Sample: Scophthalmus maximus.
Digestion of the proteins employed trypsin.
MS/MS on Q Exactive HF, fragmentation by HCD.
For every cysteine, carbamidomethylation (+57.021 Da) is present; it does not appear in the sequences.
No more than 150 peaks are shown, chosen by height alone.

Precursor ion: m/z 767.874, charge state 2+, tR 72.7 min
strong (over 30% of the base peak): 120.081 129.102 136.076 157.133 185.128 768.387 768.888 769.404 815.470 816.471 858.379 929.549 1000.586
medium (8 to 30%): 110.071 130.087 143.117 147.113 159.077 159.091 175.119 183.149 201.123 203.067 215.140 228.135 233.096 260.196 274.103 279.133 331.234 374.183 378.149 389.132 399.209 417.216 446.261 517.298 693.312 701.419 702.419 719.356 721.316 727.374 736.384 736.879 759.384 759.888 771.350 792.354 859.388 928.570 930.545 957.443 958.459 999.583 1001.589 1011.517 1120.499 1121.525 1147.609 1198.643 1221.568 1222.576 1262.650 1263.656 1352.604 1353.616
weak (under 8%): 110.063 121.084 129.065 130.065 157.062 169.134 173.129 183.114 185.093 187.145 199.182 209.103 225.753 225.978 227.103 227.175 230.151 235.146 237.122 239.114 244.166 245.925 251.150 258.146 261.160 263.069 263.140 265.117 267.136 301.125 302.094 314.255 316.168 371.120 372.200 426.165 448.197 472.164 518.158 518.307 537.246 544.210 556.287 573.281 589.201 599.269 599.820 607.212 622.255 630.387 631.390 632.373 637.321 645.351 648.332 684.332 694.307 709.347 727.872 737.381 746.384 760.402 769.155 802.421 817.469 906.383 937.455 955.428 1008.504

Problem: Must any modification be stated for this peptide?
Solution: Yes, record deamidation on N2 and oxidation on M5.

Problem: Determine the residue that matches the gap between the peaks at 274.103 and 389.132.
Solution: That is a gap of 115.029, so it matches aspartate (D) (residue mass 115.027).

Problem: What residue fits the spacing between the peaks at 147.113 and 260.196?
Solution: Observed difference: 113.083. Matching residue: leucine or isoleucine (L/I). Residue mass: 113.084.

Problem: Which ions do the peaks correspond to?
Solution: 147.11 -> y_1, 260.20 -> y_2, 331.23 -> y_3, 446.26 -> y_4, 517.30 -> y_5, 630.39 -> y_6, 701.42 -> y_7, 815.47 -> y_8, 999.58 -> y_10, 203.07 -> b_2, 274.10 -> b_3, 389.13 -> b_4, 129.10 -> y_1-H2O, 130.09 -> y_1-NH3, 371.12 -> b_4-H2O, 518.16 -> b_5-H2O, 518.31 -> y_5 isotope, 631.39 -> y_6 isotope, 702.42 -> y_7 isotope

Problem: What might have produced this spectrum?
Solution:
- SN(+0.98)ADM(+15.99)ALNALADALK	98%